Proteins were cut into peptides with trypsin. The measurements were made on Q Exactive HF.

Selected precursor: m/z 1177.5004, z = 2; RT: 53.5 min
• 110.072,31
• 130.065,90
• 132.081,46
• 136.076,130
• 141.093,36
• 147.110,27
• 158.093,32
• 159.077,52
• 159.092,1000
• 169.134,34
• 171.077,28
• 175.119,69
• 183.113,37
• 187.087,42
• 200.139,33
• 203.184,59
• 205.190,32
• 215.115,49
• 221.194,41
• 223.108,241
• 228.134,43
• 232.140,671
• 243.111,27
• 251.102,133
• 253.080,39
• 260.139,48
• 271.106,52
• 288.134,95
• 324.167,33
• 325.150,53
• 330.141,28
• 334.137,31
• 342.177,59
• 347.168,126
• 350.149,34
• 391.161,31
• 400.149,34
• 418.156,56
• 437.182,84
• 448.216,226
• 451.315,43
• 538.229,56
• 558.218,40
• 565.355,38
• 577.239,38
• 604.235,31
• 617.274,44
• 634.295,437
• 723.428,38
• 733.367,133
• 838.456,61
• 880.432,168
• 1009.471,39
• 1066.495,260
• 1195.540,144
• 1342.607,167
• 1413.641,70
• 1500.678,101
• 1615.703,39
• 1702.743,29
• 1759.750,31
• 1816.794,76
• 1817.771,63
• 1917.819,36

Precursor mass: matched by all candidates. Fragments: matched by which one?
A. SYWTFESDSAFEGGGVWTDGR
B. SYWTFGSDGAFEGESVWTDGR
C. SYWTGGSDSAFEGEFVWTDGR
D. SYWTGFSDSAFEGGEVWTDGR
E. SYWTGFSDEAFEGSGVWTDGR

The answer is C. Series b and y, matched ions: 11 for A, 11 for B, 20 for C, 12 for D and 12 for E.

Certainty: confident, 99%
Identified fragments: imm(W) = 159.092, y2 = 232.140, y5 = 634.295, y9 = 1066.495, a2 = 223.108, y4 = 448.216, y7 = 880.432, y11 = 1342.607, y10 = 1195.540, b2 = 251.102, y6 = 733.367, imm(Y) = 136.076, y3 = 347.168, y13 = 1500.678, internal WT = 288.134, b3 = 437.182, y12 = 1413.641, y1 = 175.119, b4 = 538.229, internal TG = 159.077, y2-NH3 = 215.115, internal WT-CO = 260.139, y5-NH3 = 617.274, y14 = 1615.703, y8 = 1009.471, b5-H2O = 577.239, y18 = 1917.819, internal YW = 350.149, y1-NH3 = 158.093, y16 = 1759.750, internal FEG = 334.137, y15 = 1702.743, y3-NH3 = 330.141